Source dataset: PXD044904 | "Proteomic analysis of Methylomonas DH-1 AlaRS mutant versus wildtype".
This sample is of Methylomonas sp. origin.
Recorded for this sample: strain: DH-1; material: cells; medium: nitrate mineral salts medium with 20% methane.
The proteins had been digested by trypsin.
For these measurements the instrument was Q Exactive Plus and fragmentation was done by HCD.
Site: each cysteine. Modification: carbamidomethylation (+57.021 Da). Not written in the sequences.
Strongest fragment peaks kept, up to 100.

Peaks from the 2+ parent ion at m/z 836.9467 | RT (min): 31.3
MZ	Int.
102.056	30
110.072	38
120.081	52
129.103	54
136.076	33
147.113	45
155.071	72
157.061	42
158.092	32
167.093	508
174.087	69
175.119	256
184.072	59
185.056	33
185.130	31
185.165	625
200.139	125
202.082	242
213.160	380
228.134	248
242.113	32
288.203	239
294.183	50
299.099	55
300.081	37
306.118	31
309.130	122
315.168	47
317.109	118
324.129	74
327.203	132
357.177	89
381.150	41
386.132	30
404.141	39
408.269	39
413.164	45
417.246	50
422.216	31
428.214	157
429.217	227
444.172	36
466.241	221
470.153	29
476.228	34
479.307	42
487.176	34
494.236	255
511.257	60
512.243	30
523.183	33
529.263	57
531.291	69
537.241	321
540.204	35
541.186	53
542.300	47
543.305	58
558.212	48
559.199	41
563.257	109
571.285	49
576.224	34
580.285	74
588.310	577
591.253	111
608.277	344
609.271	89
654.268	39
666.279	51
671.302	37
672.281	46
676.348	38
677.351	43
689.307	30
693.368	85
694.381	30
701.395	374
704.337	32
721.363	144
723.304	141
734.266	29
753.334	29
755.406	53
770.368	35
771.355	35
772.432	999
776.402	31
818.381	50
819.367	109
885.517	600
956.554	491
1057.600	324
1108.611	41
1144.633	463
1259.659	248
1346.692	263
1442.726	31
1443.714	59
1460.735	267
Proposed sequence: VLNSDSTAIALGNELR (confidence 0.99)
PTMs: none; Precursor mass error: -0.2 ppm; Bonds covered: 14 of 15; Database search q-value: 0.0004; Protein match: Uncharacterized protein (A1356_11930, A0A291IQF7); Protein positions: 439-454; Neutral mass: 1671.879 Da
Identified fragments:
* 102.056 = Imm-E
* 158.092 = y1-NH3
* 174.087 = int NS-CO
* 175.119 = y1
* 184.072 = int NS-H2O
* 185.130 = int AI
* 185.165 = a2
* 200.139 = int LN-CO
* 202.082 = int NS
* 213.160 = b2
* 228.134 = int LN
* 288.203 = y2
* 299.099 = int NSD-H2O
* 315.168 = int LNS
* 317.109 = int NSD
* 327.203 = b3
* 357.177 = int NEL
* 404.141 = int NSDS
* 417.246 = y3
* 511.257 = b5-H2O
* 529.263 = b5
* 531.291 = y4
* 571.285 = y5-NH3
* 588.310 = y5
* 701.395 = y6
* 755.406 = y7-NH3
* 770.368 = b8-H2O
* 771.355 = b8-NH3
* 772.432 = y7
* 885.517 = y8
* 956.554 = y9
* 1057.600 = y10
* 1144.633 = y11
* 1259.659 = y12
* 1346.692 = y13
* 1442.726 = y14-H2O
* 1443.714 = y14-NH3
* 1460.735 = y14